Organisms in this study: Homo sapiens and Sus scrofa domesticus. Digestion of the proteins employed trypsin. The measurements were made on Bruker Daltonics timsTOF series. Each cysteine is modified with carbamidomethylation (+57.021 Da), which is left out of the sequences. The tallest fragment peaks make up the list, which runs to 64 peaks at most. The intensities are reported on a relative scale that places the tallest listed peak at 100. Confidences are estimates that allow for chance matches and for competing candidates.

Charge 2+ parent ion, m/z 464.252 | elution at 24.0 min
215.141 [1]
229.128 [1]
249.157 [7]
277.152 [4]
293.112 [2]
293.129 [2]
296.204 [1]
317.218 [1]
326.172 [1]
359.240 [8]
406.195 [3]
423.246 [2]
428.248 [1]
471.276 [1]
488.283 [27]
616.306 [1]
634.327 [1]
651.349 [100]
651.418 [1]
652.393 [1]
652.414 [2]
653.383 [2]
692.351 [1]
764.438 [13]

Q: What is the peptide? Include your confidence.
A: YLYEIAR
How sure: probable, 90%
Alternatives: YIYEIAR - outside chance, 5%
The sequence fits with Ile and with Leu.

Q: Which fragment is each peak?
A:
- y5, 651.349
- y4, 488.283
- y6, 764.438
- y3, 359.240
- a2, 249.157
- b2, 277.152
- int(LYE), 406.195
- int(YE), 293.112
- y5-NH3, 634.327
- y5(2+), 326.172
- y2-NH3, 229.128

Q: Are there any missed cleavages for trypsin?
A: None present.

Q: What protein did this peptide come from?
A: Albumin (ALB, P02768, Homo sapiens), residues 162 to 168 (other genes whose proteins hold it: 29).